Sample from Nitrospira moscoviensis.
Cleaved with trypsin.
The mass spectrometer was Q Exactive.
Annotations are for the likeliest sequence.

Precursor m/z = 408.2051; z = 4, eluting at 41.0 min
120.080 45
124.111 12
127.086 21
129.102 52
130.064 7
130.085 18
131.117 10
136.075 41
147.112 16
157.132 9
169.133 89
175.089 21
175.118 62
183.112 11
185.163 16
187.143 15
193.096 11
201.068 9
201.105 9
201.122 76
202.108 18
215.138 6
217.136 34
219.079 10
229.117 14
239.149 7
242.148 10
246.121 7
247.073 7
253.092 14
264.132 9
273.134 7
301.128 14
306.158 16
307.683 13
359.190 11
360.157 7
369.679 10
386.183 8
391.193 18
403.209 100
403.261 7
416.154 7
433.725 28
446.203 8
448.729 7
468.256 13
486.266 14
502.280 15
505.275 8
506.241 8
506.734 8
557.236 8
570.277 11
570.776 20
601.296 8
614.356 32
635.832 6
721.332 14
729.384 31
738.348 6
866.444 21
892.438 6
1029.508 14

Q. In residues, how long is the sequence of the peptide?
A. 13 residues.

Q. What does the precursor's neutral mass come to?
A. A neutral mass of 1628.791 Da follows from (m/z − 1.00728) × 4.

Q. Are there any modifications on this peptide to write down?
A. The answer is no.

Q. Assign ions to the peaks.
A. {"147.11": "y1", "359.19": "y3", "614.36": "y5", "307.68": "y5^2", "729.38": "y6", "866.44": "y7", "433.73": "y7^2", "1029.51": "y8", "635.83": "y10^2", "506.24": "y12^3", "360.16": "b3", "601.30": "b5", "129.10": "y1-H2O", "130.09": "y1-NH3", "570.28": "y9-H2O^2", "570.78": "y9-NH3^2", "217.14": "a2", "416.15": "int. YHD", "468.26": "int. DVRP", "136.08": "immonium Y"}

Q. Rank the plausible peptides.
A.
* LMDLQYHDVRPDK [99%]

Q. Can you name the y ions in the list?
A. y1, y3, y5, y6, y7, y8, y10 and y12.

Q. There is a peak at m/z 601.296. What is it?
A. m/z 601.296 represents b5, namely the first 5 residues (LMDLQ), charge 1+.

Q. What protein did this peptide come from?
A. Pup deamidase/depupylase (dop, A0A0K2GGI6), residues 388 to 400.

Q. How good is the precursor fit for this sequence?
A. Calculated m/z: 408.2068; error: -4.2 ppm.